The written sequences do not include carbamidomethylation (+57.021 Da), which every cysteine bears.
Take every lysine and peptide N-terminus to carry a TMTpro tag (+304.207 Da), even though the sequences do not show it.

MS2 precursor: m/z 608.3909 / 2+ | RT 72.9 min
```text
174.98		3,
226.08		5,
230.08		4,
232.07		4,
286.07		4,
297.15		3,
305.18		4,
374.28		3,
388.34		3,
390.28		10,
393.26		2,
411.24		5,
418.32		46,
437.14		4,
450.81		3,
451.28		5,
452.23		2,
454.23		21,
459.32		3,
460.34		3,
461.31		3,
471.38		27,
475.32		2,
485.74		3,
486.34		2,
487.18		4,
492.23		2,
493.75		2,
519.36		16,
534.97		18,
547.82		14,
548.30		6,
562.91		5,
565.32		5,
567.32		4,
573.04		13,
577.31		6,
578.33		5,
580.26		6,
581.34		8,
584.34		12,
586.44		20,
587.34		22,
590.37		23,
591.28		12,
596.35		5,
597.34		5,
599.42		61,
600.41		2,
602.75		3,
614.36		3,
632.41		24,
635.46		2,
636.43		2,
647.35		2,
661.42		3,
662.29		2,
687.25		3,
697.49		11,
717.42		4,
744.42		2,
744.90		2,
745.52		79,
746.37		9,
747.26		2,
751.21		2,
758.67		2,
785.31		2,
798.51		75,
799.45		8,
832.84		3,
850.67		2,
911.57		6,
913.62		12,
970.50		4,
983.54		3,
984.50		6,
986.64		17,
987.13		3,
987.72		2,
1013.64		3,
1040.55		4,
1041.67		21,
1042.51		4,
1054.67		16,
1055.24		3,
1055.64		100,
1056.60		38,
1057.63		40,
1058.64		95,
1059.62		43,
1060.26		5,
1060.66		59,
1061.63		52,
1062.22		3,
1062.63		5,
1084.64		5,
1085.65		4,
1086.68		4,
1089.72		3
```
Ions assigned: 374.28 [y4] | 390.28 [a1] | 418.32 [b1] | 454.23 [y5-NH3] | 471.38 [y5] | 519.36 [b2] | 567.32 [y6-NH3] | 584.34 [y6] | 599.42 [precursor-H2O^2] | 614.36 [b3-H2O] | 632.41 [b3] | 697.49 [y7] | 745.52 [b4] | 746.37 [b4 M+1] | 798.51 [y8] | 799.45 [y8 M+1] | 913.62 [b6] | 1013.64 [a8] | 1041.67 [b8] | 1042.51 [b8 M+1]
What it could be:
1. LTLLPAGAR 99%
Formula: C49[13C]7H99N13[15N]2O14
Calculated monoisotopic mass: 1214.7671 Da
Precursor error: +0.1 ppm
Explained intensity: 36%
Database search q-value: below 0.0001
Protein match: Membrane protein (KY5_2253c, A0A291Q6B6)
Residues: 443-451
Precursor neutral mass: 1214.767 Da
Stretches of unproven order: G7-A8

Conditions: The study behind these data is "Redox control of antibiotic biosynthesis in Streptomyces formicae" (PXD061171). Organism: Streptomyces formicae. Recorded for this sample: material: whole-cell biomass; medium: SFM agar; time: 5 days growth. enzyme=trypsin. Measured on Orbitrap Eclipse (CID). Fragment tolerance: 0.5 m/z.